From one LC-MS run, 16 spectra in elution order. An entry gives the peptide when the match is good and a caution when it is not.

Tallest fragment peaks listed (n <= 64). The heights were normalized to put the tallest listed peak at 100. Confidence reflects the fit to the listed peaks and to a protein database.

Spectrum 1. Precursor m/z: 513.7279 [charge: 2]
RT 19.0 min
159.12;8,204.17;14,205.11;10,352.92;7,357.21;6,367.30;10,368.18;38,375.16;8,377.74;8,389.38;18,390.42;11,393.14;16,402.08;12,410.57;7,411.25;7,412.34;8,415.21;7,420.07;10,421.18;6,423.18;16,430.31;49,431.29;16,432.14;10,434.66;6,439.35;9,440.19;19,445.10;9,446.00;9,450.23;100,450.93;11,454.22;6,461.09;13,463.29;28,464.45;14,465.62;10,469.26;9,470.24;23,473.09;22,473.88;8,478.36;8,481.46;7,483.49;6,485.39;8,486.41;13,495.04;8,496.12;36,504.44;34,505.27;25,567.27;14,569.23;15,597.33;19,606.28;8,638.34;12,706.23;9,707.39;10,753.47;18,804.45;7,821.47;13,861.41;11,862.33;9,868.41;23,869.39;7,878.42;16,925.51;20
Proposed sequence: TGDDAHPEGK [very strong]
Bonds covered: 7 of 9
Fragment matches:
m/z 204.17: y2
m/z 430.31: y4
m/z 567.27: y5
m/z 638.34: y6
m/z 753.47: y7
m/z 868.41: y8
m/z 925.51: y9
m/z 463.29: y9++
m/z 159.12: b2
m/z 597.33: b6
m/z 412.34: y4-H2O
m/z 504.44: parent-H2O++
m/z 431.29: y4 isotope
m/z 869.39: y8 isotope

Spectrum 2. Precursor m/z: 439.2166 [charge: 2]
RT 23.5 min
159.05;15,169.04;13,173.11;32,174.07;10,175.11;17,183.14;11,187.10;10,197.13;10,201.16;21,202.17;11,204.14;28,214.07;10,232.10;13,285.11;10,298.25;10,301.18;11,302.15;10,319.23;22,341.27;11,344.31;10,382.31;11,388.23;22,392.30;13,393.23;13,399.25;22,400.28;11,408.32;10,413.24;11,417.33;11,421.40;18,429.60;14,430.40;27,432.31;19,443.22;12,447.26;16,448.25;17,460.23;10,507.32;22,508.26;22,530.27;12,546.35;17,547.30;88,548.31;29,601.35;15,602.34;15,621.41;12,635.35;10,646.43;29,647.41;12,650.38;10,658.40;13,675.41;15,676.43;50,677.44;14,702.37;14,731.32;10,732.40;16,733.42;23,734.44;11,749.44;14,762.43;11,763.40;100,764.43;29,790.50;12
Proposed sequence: SGSVDIN[+0.9840]GK [very strong]
Bonds covered: 7 of 8
Fragment matches:
m/z 319.23: y3
m/z 432.31: y4
m/z 547.30: y5
m/z 646.43: y6
m/z 733.42: y7
m/z 790.50: y8
m/z 232.10: b3
m/z 731.32: b8
m/z 301.18: y3-H2O
m/z 530.27: y5-NH3
m/z 214.07: b3-H2O
m/z 204.14: y2 or a3
m/z 430.40: parent-H2O++
m/z 548.31: y5 isotope
m/z 647.41: y6 isotope
m/z 734.44: y7 isotope

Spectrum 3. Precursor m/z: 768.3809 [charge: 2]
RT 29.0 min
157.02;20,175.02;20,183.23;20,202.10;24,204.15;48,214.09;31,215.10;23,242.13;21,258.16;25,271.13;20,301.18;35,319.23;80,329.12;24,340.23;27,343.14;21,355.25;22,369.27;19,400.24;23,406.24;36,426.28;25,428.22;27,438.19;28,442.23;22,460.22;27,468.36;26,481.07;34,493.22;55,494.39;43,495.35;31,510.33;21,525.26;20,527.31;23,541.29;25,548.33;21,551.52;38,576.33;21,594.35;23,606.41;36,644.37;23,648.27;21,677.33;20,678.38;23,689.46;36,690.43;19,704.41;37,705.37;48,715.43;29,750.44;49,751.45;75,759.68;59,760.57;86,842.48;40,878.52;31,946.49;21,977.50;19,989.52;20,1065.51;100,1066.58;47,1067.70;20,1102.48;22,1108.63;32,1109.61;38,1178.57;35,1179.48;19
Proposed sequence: GVNSLGSTDVISN[+0.9840]GSK [strong]
Bonds covered: 8 of 15
Fragment matches:
m/z 406.24: y4
m/z 493.22: y5
m/z 606.41: y6
m/z 705.37: y7
m/z 1065.51: y11
m/z 1178.57: y12
m/z 157.02: b2
m/z 271.13: b3
m/z 340.23: b4-H2O
m/z 510.33: b6-H2O
m/z 759.68: parent-H2O++
m/z 1066.58: y11 isotope
m/z 1179.48: y12 isotope

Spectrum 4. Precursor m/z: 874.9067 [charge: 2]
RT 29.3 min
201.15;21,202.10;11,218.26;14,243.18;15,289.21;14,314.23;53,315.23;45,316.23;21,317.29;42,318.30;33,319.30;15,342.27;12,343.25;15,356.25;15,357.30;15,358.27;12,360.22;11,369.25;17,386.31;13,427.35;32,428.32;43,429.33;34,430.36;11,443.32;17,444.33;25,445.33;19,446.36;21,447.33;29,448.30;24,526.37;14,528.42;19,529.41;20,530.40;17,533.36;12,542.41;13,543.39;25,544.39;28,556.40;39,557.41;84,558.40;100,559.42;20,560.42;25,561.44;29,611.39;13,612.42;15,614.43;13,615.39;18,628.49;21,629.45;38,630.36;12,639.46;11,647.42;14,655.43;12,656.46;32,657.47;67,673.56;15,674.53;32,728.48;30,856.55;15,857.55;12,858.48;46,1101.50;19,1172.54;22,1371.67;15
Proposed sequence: YTIAQANEPLDEN[+0.9840]NR [very weak]; else YTIAQAN[+0.9840]EPLDENNR [very weak]; else YTIAQANEPLDENN[+0.9840]R [very weak]
Fragment matches, taking the likeliest candidate:
m/z 289.21: y2
m/z 533.36: y4
m/z 858.48: y7
m/z 1172.54: y10
m/z 1371.67: y12
m/z 386.31: y3-H2O
m/z 360.22: b3-H2O
m/z 560.42: b5-NH3
m/z 1101.50: y9 or b10

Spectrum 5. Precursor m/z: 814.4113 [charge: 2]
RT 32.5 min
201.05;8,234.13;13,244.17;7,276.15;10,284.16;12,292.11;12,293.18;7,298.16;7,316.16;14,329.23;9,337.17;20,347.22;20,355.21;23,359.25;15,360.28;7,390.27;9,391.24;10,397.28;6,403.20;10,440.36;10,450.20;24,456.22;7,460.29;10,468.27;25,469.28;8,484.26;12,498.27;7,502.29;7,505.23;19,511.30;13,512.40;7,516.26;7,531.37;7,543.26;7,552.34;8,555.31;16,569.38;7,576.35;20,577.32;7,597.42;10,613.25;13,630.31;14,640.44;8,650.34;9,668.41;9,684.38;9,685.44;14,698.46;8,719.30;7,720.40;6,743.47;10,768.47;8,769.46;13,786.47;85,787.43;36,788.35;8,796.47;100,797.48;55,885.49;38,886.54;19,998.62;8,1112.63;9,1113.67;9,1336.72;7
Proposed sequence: LSDAENIVPLAN[+0.9840]NEK [weak]; else LSDAENIVPLANN[+0.9840]EK [weak]
Fragment matches, taking the likeliest candidate:
m/z 276.15: y2
m/z 390.27: y3
m/z 505.23: y4
m/z 576.35: y5
m/z 786.47: y7
m/z 885.49: y8
m/z 998.62: y9
m/z 1112.63: y10
m/z 201.05: b2
m/z 316.16: b3
m/z 516.26: b5
m/z 630.31: b6
m/z 743.47: b7
m/z 768.47: y7-H2O
m/z 769.46: y7-NH3
m/z 298.16: b3-H2O
m/z 498.27: b5-H2O
m/z 613.25: b6-NH3
m/z 359.25: a4
m/z 577.32: y5 isotope
m/z 787.43: y7 isotope
m/z 886.54: y8 isotope

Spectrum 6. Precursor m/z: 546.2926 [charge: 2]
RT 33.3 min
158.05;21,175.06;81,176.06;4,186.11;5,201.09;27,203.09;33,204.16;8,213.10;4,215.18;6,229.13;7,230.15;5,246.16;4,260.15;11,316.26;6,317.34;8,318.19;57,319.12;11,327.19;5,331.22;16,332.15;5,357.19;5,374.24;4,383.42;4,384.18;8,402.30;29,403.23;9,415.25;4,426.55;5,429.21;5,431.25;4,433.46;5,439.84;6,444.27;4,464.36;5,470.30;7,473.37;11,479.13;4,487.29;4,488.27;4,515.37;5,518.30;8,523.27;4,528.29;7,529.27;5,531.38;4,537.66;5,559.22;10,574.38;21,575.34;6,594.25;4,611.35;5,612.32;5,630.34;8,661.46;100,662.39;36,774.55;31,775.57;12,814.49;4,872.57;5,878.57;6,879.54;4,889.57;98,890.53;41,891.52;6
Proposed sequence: CVDISTAAALK [very strong]
Bonds covered: 7 of 10
Fragment matches:
m/z 260.15: y2
m/z 402.30: y4
m/z 473.37: y5
m/z 574.38: y6
m/z 661.46: y7
m/z 774.55: y8
m/z 889.57: y9
m/z 203.09: b2
m/z 318.19: b3
m/z 431.25: b4
m/z 518.30: b5
m/z 872.57: y9-NH3
m/z 814.49: b9-H2O
m/z 175.06: a2
m/z 331.22: y3 or y7++
m/z 575.34: y6 isotope
m/z 662.39: y7 isotope
m/z 775.57: y8 isotope
m/z 890.53: y9 isotope

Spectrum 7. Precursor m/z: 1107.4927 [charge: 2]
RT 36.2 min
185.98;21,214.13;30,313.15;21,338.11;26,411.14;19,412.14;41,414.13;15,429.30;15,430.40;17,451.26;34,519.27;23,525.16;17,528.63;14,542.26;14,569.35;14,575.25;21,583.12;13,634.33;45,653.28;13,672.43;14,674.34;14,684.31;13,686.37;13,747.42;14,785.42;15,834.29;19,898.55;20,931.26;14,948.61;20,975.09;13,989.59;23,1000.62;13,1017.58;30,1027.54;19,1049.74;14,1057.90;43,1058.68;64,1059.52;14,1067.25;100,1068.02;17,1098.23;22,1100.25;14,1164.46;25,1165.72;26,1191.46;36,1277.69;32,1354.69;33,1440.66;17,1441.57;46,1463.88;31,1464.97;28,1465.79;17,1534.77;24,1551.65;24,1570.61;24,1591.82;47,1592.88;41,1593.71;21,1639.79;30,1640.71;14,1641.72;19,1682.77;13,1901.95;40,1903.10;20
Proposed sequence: NVVFN[+0.9840]GNNYSDEWVEEAAR [weak]; else NVVFNGN[+0.9840]NYSDEWVEEAAR [very weak]; else NVVFNGNN[+0.9840]YSDEWVEEAAR [very weak]
Fragment matches, taking the likeliest candidate:
m/z 674.34: y6
m/z 989.59: y8
m/z 1191.46: y10
m/z 1354.69: y11
m/z 1901.95: y16
m/z 214.13: b2
m/z 313.15: b3
m/z 429.30: y4-NH3
m/z 575.25: y5 or b5
m/z 1639.79: y14 or b14
m/z 1903.10: y16 isotope

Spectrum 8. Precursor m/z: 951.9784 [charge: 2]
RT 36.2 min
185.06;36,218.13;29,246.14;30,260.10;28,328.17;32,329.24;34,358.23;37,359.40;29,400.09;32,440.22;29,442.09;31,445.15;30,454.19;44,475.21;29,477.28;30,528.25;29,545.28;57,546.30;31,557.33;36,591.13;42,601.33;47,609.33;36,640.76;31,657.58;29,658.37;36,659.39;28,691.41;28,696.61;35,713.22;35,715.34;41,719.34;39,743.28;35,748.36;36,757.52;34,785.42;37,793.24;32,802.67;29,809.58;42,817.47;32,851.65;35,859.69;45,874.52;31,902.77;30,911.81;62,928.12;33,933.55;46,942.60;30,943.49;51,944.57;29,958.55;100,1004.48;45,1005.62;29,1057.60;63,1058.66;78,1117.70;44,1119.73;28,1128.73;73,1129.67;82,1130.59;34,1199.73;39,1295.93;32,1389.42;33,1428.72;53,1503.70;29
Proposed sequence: IVDM[+15.9949]NN[+0.9840]AAVDQGIDALVK [weak]; else IVDM[+15.9949]N[+0.9840]NAAVDQGIDALVK [weak]
Fragment matches, taking the likeliest candidate:
m/z 246.14: y2
m/z 545.28: y5
m/z 658.37: y6
m/z 715.34: y7
m/z 958.55: y9
m/z 1057.60: y10
m/z 1128.73: y11
m/z 1199.73: y12
m/z 1428.72: y14
m/z 328.17: b3
m/z 475.21: b4
m/z 528.25: y5-NH3
m/z 185.06: a2

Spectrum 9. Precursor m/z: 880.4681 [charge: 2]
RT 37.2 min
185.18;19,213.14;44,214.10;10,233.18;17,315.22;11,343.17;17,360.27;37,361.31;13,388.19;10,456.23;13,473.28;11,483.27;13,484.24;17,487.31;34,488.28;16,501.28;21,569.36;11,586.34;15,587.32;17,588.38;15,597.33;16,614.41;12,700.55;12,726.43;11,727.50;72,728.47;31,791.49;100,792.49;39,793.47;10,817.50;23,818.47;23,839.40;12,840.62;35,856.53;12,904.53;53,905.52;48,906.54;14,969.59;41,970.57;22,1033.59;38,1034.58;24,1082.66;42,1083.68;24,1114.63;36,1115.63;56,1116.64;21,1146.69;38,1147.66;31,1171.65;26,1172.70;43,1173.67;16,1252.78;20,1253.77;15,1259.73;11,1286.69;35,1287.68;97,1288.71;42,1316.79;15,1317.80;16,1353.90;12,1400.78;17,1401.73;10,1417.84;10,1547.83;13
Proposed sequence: IN[+0.9840]NTGLLEIPM[+15.9949]GTTLR [moderate]; else INN[+0.9840]TGLLEIPM[+15.9949]GTTLR [very weak]
Fragment matches, taking the likeliest candidate:
m/z 791.49: y7
m/z 904.53: y8
m/z 1033.59: y9
m/z 1146.69: y10
m/z 1259.73: y11
m/z 1316.79: y12
m/z 1417.84: y13
m/z 343.17: b3
m/z 501.28: b5
m/z 614.41: b6
m/z 727.50: b7
m/z 856.53: b8
m/z 969.59: b9
m/z 1400.78: y13-NH3
m/z 700.55: y13-H2O++
m/z 483.27: b5-H2O
m/z 484.24: b5-NH3
m/z 597.33: b6-NH3
m/z 839.40: b8-NH3
m/z 315.22: a3
m/z 586.34: a6
m/z 473.28: a5 or y4-NH3
m/z 728.47: b7 isotope
m/z 792.49: y7 isotope
m/z 970.57: b9 isotope
m/z 1034.58: y9 isotope
m/z 1147.66: y10 isotope
m/z 1317.80: y12 isotope
m/z 1401.73: y13-NH3 isotope

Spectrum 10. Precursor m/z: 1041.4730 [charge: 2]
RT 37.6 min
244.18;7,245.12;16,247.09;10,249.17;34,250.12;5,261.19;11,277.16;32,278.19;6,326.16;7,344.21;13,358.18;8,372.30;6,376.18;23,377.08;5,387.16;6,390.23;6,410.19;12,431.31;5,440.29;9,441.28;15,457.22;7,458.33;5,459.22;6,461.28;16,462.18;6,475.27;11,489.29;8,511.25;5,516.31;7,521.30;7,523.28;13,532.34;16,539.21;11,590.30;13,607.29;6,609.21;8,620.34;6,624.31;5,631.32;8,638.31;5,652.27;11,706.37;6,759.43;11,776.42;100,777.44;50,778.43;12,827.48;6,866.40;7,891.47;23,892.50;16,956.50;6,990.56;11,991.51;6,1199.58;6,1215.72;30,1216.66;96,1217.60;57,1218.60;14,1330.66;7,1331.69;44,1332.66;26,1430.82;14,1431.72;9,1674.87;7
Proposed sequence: LYMDEVDPQ[+0.9840]VDPFAAENK [strong]
Bonds covered: 11 of 17
Fragment matches:
m/z 261.19: y2
m/z 461.28: y4
m/z 532.34: y5
m/z 776.42: y7
m/z 891.47: y8
m/z 990.56: y9
m/z 1216.66: y11
m/z 609.21: y11++
m/z 1331.69: y12
m/z 1430.82: y13
m/z 277.16: b2
m/z 523.28: b4
m/z 652.27: b5
m/z 866.40: b7
m/z 244.18: y2-NH3
m/z 372.30: y3-H2O
m/z 759.43: y7-NH3
m/z 1199.58: y11-NH3
m/z 249.17: a2
m/z 624.31: a5
m/z 462.18: y4 isotope
m/z 777.44: y7 isotope
m/z 892.50: y8 isotope
m/z 991.51: y9 isotope
m/z 1217.60: y11 isotope
m/z 1332.66: y12 isotope
m/z 1431.72: y13 isotope

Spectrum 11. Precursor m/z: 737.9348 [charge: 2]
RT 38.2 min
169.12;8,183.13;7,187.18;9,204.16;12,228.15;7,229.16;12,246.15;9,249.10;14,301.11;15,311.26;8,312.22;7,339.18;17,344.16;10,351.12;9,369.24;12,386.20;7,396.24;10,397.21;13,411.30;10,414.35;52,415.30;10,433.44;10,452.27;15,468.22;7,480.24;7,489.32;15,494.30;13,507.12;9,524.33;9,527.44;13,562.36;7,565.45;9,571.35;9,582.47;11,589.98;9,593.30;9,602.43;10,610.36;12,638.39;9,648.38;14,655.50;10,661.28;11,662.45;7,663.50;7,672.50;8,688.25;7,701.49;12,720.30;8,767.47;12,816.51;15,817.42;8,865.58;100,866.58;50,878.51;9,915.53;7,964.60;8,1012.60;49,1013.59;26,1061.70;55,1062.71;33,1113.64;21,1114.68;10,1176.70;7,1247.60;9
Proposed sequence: LN[+0.9840]ANPVPIQLPIGK [moderate]; else LNAN[+0.9840]PVPIQLPIGK [very weak]
Fragment matches, taking the likeliest candidate:
m/z 204.16: y2
m/z 414.35: y4
m/z 527.44: y5
m/z 655.50: y6
m/z 865.58: y8
m/z 433.44: y8++
m/z 964.60: y9
m/z 1061.70: y10
m/z 229.16: b2
m/z 610.36: b6
m/z 187.18: y2-NH3
m/z 638.39: y6-NH3
m/z 396.24: b4-H2O
m/z 397.21: b4-NH3
m/z 494.30: b5-NH3
m/z 593.30: b6-NH3
m/z 386.20: a4
m/z 415.30: y4 isotope
m/z 866.58: y8 isotope
m/z 1062.71: y10 isotope

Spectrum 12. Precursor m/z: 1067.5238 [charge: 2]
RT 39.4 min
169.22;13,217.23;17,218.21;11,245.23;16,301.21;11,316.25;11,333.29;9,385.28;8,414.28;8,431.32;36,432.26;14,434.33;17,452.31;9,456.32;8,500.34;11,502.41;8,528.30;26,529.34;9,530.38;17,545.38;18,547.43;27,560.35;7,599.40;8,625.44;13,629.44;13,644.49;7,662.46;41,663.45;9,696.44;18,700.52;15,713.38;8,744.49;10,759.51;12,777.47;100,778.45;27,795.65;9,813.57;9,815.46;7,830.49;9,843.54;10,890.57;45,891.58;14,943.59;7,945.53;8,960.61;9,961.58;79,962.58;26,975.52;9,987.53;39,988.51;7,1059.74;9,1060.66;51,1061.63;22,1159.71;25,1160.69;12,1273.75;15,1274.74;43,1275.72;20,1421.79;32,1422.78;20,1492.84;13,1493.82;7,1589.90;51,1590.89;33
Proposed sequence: LMADNPAFDVVAIN[+0.9840]DLTDAK [very strong]
Bonds covered: 17 of 19
Fragment matches:
m/z 218.21: y2
m/z 333.29: y3
m/z 434.33: y4
m/z 547.43: y5
m/z 662.46: y6
m/z 777.47: y7
m/z 890.57: y8
m/z 961.58: y9
m/z 1060.66: y10
m/z 1159.71: y11
m/z 1274.74: y12
m/z 1421.79: y13
m/z 1492.84: y14
m/z 1589.90: y15
m/z 795.65: y15++
m/z 945.53: y18++
m/z 245.23: b2
m/z 316.25: b3
m/z 431.32: b4
m/z 545.38: b5
m/z 713.38: b7
m/z 975.52: b9
m/z 530.38: y5-NH3
m/z 644.49: y6-H2O
m/z 759.51: y7-H2O
m/z 943.59: y9-H2O
m/z 414.28: b4-NH3
m/z 528.30: b5-NH3
m/z 625.44: b6-NH3
m/z 696.44: b7-NH3
m/z 217.23: a2
m/z 843.54: b8-NH3 or y16-H2O++
m/z 432.26: b4 isotope
m/z 529.34: b5-NH3 isotope
m/z 663.45: y6 isotope
m/z 778.45: y7 isotope
m/z 891.58: y8 isotope
m/z 962.58: y9 isotope
m/z 1061.63: y10 isotope
m/z 1160.69: y11 isotope
m/z 1275.72: y12 isotope
m/z 1422.78: y13 isotope
m/z 1493.82: y14 isotope
m/z 1590.89: y15 isotope

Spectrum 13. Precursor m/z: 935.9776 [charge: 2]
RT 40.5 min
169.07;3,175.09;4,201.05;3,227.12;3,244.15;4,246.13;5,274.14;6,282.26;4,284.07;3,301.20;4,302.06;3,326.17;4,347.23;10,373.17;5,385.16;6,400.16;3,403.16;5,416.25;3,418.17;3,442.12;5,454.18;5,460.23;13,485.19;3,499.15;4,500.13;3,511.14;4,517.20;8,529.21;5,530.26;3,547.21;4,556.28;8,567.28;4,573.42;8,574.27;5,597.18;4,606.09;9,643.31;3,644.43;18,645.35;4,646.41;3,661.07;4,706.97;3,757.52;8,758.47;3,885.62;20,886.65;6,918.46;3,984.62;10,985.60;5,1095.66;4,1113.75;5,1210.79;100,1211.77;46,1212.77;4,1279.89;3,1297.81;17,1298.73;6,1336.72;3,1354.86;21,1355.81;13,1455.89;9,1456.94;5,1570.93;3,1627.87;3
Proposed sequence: [+43.0058]-AEGDTGSPEVQIALLTAR [moderate]
Fragment matches:
m/z 175.09: y1
m/z 246.13: y2
m/z 347.23: y3
m/z 460.23: y4
m/z 573.42: y5
m/z 644.43: y6
m/z 757.52: y7
m/z 885.62: y8
m/z 984.62: y9
m/z 1113.75: y10
m/z 1210.79: y11
m/z 606.09: y11++
m/z 1297.81: y12
m/z 1354.86: y13
m/z 1455.89: y14
m/z 1570.93: y15
m/z 1627.87: y16
m/z 244.15: b2
m/z 301.20: b3
m/z 416.25: b4
m/z 517.20: b5
m/z 574.27: b6
m/z 1095.66: y10-H2O
m/z 1279.89: y12-H2O
m/z 1336.72: y13-H2O
m/z 227.12: b2-NH3
m/z 499.15: b5-H2O
m/z 556.28: b6-H2O
m/z 643.31: b7-H2O
m/z 645.35: y6 isotope
m/z 886.65: y8 isotope
m/z 985.60: y9 isotope
m/z 1211.77: y11 isotope
m/z 1355.81: y13 isotope
m/z 1456.94: y14 isotope

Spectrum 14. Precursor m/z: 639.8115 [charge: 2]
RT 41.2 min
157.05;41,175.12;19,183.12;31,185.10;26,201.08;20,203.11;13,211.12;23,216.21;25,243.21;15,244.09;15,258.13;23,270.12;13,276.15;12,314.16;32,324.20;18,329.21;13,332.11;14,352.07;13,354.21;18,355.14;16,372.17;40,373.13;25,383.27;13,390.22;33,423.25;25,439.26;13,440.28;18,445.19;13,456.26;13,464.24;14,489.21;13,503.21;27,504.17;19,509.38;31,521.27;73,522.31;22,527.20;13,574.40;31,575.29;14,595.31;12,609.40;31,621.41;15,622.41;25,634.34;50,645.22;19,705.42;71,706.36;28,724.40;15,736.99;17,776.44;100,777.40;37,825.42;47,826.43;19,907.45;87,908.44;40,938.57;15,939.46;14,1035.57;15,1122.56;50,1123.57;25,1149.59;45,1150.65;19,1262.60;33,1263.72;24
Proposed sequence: [+43.0058]-LSQMAAIMNEK [strong]
Bonds covered: 9 of 10
Fragment matches:
m/z 276.15: y2
m/z 390.22: y3
m/z 521.27: y4
m/z 634.34: y5
m/z 705.42: y6
m/z 776.44: y7
m/z 907.45: y8
m/z 1035.57: y9
m/z 1122.56: y10
m/z 157.05: b1
m/z 372.17: b3
m/z 503.21: b4
m/z 574.40: b5
m/z 645.22: b6
m/z 258.13: y2-H2O
m/z 354.21: b3-H2O
m/z 216.21: a2
m/z 522.31: y4 isotope
m/z 575.29: b5 isotope
m/z 706.36: y6 isotope
m/z 777.40: y7 isotope
m/z 908.44: y8 isotope
m/z 1123.57: y10 isotope

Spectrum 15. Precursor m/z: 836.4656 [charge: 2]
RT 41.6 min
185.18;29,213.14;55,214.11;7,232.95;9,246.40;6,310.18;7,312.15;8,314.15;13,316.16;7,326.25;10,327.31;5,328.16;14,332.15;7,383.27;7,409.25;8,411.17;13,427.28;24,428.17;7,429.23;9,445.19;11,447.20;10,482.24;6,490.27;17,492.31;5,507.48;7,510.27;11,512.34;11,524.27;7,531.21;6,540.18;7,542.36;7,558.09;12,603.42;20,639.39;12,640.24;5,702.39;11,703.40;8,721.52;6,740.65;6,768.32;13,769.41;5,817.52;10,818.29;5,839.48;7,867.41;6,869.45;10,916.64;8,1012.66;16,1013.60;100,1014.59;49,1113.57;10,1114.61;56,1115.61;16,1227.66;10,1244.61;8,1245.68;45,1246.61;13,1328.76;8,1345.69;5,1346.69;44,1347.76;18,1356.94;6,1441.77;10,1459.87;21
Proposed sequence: VLLTMTPVDVIN[+0.9840]EVK [strong]
Bonds covered: 10 of 14
Fragment matches:
m/z 490.27: y4
m/z 603.42: y5
m/z 702.39: y6
m/z 817.52: y7
m/z 916.64: y8
m/z 1013.60: y9
m/z 507.48: y9++
m/z 1114.61: y10
m/z 558.09: y10++
m/z 1245.68: y11
m/z 1346.69: y12
m/z 1459.87: y13
m/z 213.14: b2
m/z 326.25: b3
m/z 427.28: b4
m/z 1227.66: y11-H2O
m/z 1328.76: y12-H2O
m/z 1441.77: y13-H2O
m/z 721.52: y13-H2O++
m/z 409.25: b4-H2O
m/z 185.18: a2
m/z 428.17: b4 isotope
m/z 1014.59: y9 isotope
m/z 1115.61: y10 isotope
m/z 1246.61: y11 isotope
m/z 1347.76: y12 isotope

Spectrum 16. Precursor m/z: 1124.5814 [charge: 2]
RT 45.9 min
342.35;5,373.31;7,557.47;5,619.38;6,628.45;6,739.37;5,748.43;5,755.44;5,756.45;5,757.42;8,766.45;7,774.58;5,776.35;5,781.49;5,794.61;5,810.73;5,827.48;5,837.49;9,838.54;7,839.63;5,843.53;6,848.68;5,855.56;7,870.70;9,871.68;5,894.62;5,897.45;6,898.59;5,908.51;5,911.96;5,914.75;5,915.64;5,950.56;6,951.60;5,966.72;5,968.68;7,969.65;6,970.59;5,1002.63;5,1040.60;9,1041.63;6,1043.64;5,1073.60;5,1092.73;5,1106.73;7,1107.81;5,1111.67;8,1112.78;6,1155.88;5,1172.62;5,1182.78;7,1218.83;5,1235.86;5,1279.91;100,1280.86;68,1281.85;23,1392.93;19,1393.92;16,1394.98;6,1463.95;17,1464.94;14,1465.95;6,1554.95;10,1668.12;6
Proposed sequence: TYAEDGFALPAAAVIEAAITPR isolated at M+1 [strong]
Bonds covered: 13 of 21
Fragment matches:
m/z 373.31: y3
m/z 557.47: y5
m/z 628.45: y6
m/z 757.42: y7
m/z 870.70: y8
m/z 1040.60: y10
m/z 1111.67: y11
m/z 1182.78: y12
m/z 1279.91: y13
m/z 1392.93: y14
m/z 1463.95: y15
m/z 1668.12: y17
m/z 1073.60: y21++
m/z 855.56: b8
m/z 968.68: b9
m/z 619.38: b6-H2O
m/z 766.45: b7-H2O
m/z 837.49: b8-H2O
m/z 950.56: b9-H2O
m/z 827.48: a8
m/z 871.68: y8 isotope
m/z 1041.63: y10 isotope
m/z 1112.78: y11 isotope
m/z 1280.86: y13 isotope
m/z 1393.92: y14 isotope
m/z 1464.94: y15 isotope

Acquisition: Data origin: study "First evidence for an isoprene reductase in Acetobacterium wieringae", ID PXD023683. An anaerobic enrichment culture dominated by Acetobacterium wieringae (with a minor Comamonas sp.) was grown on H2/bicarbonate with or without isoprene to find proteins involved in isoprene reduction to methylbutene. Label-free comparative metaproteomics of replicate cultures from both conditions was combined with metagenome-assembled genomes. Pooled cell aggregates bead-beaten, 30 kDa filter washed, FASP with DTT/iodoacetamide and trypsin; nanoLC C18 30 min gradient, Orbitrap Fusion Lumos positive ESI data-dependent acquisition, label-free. Protease for the digest: trypsin. Instrument and fragmentation method: Orbitrap Fusion Lumos, HCD. The fragment scans are low resolution (about ±0.5 m/z).